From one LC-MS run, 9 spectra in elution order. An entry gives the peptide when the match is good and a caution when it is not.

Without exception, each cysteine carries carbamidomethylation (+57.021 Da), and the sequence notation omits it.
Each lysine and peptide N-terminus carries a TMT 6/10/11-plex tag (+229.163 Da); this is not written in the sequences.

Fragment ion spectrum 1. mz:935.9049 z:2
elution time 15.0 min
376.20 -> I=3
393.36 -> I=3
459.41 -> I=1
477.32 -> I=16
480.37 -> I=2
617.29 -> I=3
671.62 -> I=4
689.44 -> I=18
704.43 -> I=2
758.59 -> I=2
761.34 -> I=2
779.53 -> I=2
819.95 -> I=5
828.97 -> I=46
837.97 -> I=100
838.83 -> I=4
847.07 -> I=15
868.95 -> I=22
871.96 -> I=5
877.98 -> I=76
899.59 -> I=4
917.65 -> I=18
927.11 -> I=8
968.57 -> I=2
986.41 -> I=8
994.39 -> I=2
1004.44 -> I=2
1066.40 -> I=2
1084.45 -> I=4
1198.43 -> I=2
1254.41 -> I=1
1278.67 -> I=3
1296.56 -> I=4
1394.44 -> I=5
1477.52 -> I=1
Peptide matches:
1. YSHSGSS(ph)S(ph)PDTK | 50%
2. YSHSGS(ph)SS(ph)PDTK | 35%
3. YSHSGS(ph)S(ph)SPDTK | 10%
The fragments leave the site open.
Protein's organism: Homo sapiens
Interpreted peaks under the best match: y4 at 689.44, y2 at 477.32, parent-H2O 2+ at 927.11, b10 at 1394.44, b8-H3PO4 at 1084.45, b10-H3PO4 at 1296.56, b3 at 617.29, y1 at 376.20, b1 at 393.36, b4 at 704.43, b5 at 761.34, b11-H2O at 1477.52

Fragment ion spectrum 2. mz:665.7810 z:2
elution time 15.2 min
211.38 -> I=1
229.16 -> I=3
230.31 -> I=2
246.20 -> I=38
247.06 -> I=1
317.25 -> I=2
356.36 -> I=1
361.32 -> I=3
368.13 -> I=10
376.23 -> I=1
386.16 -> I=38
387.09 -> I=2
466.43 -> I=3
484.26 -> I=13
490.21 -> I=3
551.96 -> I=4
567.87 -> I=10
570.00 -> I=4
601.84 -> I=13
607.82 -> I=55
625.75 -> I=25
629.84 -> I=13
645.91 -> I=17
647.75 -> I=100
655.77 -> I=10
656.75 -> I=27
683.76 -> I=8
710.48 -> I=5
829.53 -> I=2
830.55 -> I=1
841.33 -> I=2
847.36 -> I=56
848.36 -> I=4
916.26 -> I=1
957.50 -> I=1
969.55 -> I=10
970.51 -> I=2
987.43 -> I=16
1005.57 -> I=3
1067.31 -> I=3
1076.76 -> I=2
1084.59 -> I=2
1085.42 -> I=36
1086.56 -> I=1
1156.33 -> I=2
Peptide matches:
1. SS(ph)PEMEDAR | 98%
Modifications: phosphorylation on S2
Monoisotopic mass: 1329.5475 Da
Protein's organism: Homo sapiens
Residues whose order the peaks leave open: P3-E4, A8-R9
Interpreted peaks: y7 at 847.36, b2-H3PO4 at 386.16, y2 at 246.20, b7 at 1085.42, parent-H2O 2+ at 656.75, b7-H3PO4 at 987.43, b2 at 484.26, b4 at 710.48, y7 isotope at 848.36, y3 at 361.32, y4 at 490.21, b7-H2O at 1067.31, y2-NH3 at 229.16, b5 at 841.33, b1 at 317.25, b2-H3PO4 isotope at 387.09, b7 isotope at 1086.56

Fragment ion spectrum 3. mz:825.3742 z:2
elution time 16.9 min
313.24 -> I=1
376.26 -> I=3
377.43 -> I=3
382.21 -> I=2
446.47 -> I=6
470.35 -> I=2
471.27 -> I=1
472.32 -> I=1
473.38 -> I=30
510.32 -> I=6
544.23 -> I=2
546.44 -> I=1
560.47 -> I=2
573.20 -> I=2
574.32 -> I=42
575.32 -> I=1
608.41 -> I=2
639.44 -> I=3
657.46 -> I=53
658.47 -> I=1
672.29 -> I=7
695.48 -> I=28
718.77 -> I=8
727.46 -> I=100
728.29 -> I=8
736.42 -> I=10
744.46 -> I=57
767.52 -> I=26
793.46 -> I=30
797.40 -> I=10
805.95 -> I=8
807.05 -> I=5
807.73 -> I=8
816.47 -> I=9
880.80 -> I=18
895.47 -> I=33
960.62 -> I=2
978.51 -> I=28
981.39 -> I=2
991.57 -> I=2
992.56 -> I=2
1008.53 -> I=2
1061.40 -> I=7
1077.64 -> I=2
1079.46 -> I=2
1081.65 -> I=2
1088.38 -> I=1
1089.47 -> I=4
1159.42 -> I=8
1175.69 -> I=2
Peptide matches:
1. M(ox)S(ph)QPGS(ph)PSPK | 99%
Modifications: oxidation on M1, phosphorylation on S2 and phosphorylation on S6
Monoisotopic mass: 1648.7339 Da
Protein's organism: Homo sapiens
Residues whose order the peaks leave open: M1-Q3, P4-S6
Interpreted peaks: y4 at 657.46, b3-H3PO4 at 574.32, b6-H3PO4 at 895.47, y2 at 473.38, y7 at 978.51, parent-H2O 2+ at 816.47, b8-H2O at 1159.42, b3 at 672.29, b2-H3PO4 at 446.47, y8-NH3 at 1089.47, y1 at 376.26, y4-H2O at 639.44, y3 at 560.47, y8-H3PO4 at 1008.53, y9-H3PO4 at 1175.69, b8-H3PO4 at 1079.46, y4 isotope at 658.47, b3-H3PO4 isotope at 575.32

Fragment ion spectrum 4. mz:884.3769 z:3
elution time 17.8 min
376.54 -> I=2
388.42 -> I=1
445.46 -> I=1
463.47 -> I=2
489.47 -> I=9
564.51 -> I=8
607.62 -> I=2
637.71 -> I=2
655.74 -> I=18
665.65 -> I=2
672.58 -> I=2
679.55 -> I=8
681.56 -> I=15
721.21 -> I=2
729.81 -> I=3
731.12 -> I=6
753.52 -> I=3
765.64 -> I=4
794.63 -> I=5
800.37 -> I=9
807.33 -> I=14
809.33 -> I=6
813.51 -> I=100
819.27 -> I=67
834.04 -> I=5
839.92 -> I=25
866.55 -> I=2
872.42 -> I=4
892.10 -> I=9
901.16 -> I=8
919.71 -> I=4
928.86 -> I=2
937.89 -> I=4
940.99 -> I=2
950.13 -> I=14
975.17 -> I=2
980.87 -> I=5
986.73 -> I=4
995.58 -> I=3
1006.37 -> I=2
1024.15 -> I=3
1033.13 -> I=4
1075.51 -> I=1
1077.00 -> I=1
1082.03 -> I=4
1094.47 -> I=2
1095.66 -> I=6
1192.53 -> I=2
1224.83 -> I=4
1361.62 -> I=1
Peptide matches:
1. SATPS(ph)PS(ph)SSVHEDEGDDTSK | 50%
2. SATPS(ph)PSSS(ph)VHEDEGDDTSK | 20%
3. SATPS(ph)PSS(ph)SVHEDEGDDTSK | 15%
The fragments leave the site open.
Protein's organism: Homo sapiens
Interpreted peaks under the best match: y10 2+ at 681.56, y15 2+ at 950.13, b3 at 489.47, b14-H2O 2+ at 892.10, b14 2+ or y15-H3PO4 2+ at 901.16, y4 at 679.55, y3 at 564.51, y11 2+ at 731.12, y8 at 1095.66, y5 at 794.63, y9 at 1224.83, y17 2+ at 1082.03, y17-H3PO4 2+ at 1033.13, y12-H2O 2+ at 765.64, b7-H3PO4 at 919.71, b17-H3PO4 2+ at 995.58, b5 at 753.52, y2 at 463.47, b2 at 388.42

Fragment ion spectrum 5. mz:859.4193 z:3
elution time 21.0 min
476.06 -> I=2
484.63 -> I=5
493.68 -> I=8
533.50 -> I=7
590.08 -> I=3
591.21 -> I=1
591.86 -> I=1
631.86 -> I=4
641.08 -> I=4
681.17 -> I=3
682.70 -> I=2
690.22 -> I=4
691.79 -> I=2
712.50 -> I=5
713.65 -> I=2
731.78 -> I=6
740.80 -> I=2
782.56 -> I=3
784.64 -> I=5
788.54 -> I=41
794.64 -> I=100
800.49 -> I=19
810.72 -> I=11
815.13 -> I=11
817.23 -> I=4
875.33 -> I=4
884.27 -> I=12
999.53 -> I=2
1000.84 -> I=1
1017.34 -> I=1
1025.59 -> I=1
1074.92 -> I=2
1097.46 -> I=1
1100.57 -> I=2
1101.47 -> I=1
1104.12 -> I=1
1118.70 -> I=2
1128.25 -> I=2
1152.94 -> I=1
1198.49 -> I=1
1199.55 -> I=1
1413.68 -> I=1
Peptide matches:
1. RRS(ph)IQDLTVTGTEPGQVSS(ph)R | 55%
2. RRS(ph)IQDLTVTGTEPGQVS(ph)SR | 45%
The fragments leave the site open.
Protein's organism: Homo sapiens
Interpreted peaks under the best match: b13 2+ at 884.27, b12-H2O 2+ at 810.72, b6 2+ at 533.50, b6-H3PO4 2+ at 484.63, y7-H3PO4 at 712.50, b9 2+ at 690.22, b10 2+ at 740.80, y7-H3PO4 isotope at 713.65, y11-H3PO4 at 1100.57, y10-H3PO4 at 999.53, y11 at 1198.49, y10 at 1097.46, y11-H3PO4 isotope at 1101.47, y14-H3PO4 at 1413.68

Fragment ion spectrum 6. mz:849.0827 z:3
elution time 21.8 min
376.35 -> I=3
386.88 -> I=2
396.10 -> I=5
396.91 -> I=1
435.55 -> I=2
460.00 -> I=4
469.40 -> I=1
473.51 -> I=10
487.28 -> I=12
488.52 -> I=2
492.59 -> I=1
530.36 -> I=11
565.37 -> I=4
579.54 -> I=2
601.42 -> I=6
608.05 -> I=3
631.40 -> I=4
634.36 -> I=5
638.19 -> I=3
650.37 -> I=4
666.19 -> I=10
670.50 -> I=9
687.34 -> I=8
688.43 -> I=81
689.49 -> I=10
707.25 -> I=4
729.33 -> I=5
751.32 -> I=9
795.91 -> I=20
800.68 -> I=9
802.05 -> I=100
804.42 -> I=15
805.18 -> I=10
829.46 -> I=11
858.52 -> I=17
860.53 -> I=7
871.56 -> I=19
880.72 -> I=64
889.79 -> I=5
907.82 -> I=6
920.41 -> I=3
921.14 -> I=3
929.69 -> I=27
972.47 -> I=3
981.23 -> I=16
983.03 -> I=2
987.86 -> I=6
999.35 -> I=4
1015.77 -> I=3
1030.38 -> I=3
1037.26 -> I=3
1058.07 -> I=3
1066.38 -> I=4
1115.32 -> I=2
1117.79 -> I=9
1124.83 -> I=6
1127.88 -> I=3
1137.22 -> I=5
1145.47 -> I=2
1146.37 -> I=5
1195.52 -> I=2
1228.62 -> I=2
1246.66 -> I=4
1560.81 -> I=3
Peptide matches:
1. STS(ph)FRQGPEESGLGDGTGPK | 55%
2. S(ph)TSFRQGPEESGLGDGTGPK | 35%
3. ST(ph)SFRQGPEESGLGDGTGPK | 10%
The fragments leave the site open.
Protein's organism: Homo sapiens
Interpreted peaks under the best match: y5 at 688.43, b15-H3PO4 2+ at 880.72, b15 2+ at 929.69, y17 2+ at 981.23, b3-H3PO4 or y8 2+ at 487.28, y3 at 530.36, y15 2+ at 829.46, b10-H3PO4 2+ at 666.19, y5 isotope at 689.49, y2 at 473.51, y10 at 1117.79, y5-H2O at 670.50, y7 at 860.53, b9-H3PO4 2+ at 601.42, b4-H3PO4 at 634.36, b6-H3PO4 2+ at 460.00, b9 2+ at 650.37, y11 at 1246.66, y4 at 631.40, y19-H3PO4 2+ at 1066.38, b18 2+ at 1037.26, y18-H3PO4 2+ at 1015.77, y1 at 376.35, y19 2+ at 1115.32

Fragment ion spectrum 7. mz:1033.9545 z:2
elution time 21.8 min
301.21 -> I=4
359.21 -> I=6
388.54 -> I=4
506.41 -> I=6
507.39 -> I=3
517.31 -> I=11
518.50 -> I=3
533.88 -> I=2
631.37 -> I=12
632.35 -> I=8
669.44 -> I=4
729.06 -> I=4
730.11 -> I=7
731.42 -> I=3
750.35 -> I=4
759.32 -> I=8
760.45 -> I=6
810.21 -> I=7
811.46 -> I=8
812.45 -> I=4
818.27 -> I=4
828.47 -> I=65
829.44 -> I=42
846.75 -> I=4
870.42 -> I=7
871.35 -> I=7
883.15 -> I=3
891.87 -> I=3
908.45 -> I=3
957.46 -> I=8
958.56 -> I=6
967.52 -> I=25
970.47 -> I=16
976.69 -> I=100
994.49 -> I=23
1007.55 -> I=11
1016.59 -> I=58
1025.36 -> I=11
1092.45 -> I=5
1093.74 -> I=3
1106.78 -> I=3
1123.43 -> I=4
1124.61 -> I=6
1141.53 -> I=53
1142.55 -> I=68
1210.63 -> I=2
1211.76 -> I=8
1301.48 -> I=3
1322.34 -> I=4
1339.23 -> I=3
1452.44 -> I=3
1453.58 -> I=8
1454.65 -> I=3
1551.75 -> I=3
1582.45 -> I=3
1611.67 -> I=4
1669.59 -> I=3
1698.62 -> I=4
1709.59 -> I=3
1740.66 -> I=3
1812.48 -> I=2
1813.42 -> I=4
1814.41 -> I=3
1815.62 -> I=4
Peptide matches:
1. ASENQS(ph)PSSSNYFSPR | 95%
Modifications: phosphorylation on S6
Monoisotopic mass: 2065.8945 Da
Protein's organism: Homo sapiens
Residues whose order the peaks leave open: S2-E3, P7-S8, S10-N11, S14-R16
Interpreted peaks: b6-H3PO4 at 828.47, y10 at 1141.53, b6-H3PO4 isotope at 829.44, b4 at 631.37, b3 at 517.31, b5 at 759.32, y8 at 957.46, y7 at 870.42, y4 at 506.41, y3 at 359.21, b8-H2O at 1092.45, y5 at 669.44, b1 at 301.21, y10-H2O at 1123.43, b3 isotope at 518.50, a5 at 731.42, b6-H2O at 908.45, y11-H3PO4 at 1210.63

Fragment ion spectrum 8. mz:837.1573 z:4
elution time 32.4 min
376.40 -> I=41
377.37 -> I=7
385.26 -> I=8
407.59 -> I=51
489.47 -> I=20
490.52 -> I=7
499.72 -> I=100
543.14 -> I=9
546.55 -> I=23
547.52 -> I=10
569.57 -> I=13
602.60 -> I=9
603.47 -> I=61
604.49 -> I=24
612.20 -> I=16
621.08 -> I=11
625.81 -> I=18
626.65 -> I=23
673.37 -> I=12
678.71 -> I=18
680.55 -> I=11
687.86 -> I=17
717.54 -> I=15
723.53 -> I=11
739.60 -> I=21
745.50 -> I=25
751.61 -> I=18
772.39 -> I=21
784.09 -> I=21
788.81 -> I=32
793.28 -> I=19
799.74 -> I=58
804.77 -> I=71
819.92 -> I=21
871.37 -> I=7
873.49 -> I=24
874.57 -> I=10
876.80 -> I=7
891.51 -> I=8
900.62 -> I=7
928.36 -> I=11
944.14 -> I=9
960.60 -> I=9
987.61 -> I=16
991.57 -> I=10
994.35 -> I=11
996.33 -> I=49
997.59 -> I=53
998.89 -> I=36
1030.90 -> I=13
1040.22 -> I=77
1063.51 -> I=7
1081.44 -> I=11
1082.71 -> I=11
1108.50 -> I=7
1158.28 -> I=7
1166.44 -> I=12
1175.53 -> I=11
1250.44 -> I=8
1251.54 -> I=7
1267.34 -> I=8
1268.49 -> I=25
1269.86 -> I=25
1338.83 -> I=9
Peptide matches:
1. MQNNSSPSIS(ph)PNTSFTSDGSPSPLGGIK | 25%
2. MQNNSSPS(ph)ISPNTSFTSDGSPSPLGGIK | 25%
3. MQNNSS(ph)PSISPNTSFTSDGSPSPLGGIK | 20%
The fragments leave the site open.
Interpreted peaks under the best match: y8 2+ at 499.72, y4 or b3 at 603.47, y8 at 997.59, y6 2+ at 407.59, y18 2+ at 996.33, y1 at 376.40, b6-H2O at 873.49, y3 at 546.55, y2 or b2 at 489.47, b4 at 717.54, y19-H3PO4 2+ at 1030.90, b19-H3PO4 2+ at 1082.71, y3 isotope at 547.52, b6-H2O isotope at 874.57, a7 at 960.60, y9 2+ at 543.14, b6 at 891.51, y1 isotope at 377.37, y7 at 900.62

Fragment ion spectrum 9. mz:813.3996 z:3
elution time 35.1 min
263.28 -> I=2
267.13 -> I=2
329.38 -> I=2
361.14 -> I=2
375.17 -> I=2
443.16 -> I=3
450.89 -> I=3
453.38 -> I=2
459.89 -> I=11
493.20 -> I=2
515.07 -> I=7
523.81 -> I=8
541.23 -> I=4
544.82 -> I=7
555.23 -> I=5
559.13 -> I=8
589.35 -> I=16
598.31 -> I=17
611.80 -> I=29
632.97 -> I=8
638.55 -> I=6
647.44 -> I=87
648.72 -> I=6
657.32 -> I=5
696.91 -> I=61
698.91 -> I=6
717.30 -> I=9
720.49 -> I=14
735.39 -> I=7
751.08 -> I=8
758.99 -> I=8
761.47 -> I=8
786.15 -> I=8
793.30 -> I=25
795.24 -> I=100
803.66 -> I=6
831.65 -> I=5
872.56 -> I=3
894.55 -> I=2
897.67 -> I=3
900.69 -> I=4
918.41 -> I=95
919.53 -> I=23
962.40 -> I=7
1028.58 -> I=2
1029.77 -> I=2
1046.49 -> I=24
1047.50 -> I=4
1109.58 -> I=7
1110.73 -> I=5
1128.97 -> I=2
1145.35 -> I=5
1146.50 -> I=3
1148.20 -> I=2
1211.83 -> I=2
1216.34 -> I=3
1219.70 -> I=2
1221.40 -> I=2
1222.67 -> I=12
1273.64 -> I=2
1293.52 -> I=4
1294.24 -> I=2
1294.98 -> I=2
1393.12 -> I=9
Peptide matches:
1. VYS(ph)SSEFLAVQPTPTFAER | 40%
2. VYSS(ph)SEFLAVQPTPTFAER | 30%
3. VYSSS(ph)EFLAVQPTPTFAER | 25%
The fragments leave the site open.
Protein's organism: Homo sapiens
Interpreted peaks under the best match: y8 at 918.41, b9 2+ at 647.44, b10 2+ at 696.91, b8 2+ at 611.80, y9 at 1046.49, y8 isotope at 919.53, b9-H3PO4 2+ at 598.31, y6 at 720.49, b8 at 1222.67, y8 2+ at 459.89, y9 2+ at 523.81, b7 at 1109.58, b5-H3PO4 at 735.39, b6 at 962.40, b9-H2O 2+ at 638.55, b7 isotope at 1110.73, y9 isotope at 1047.50, b9 at 1293.52, y3 at 375.17, b1 at 329.38

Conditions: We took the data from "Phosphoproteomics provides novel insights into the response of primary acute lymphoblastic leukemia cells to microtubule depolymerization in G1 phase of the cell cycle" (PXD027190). Organism(s): Homo sapiens. Experimental condition: strain: ALL-5 primary acute lymphoblastic leukemia cells; material: cells (G1 phase, elutriated); health: acute lymphoblastic leukemia; medium: Iscove's Modified Dulbecco's Medium with supplements; extract: phosphopeptide enriched (TiO2 and Fe-NTA). Digestion was done with trypsin. The instrument in this experiment was Orbitrap Fusion Lumos. Fragment m/z values are accurate only to about 0.5.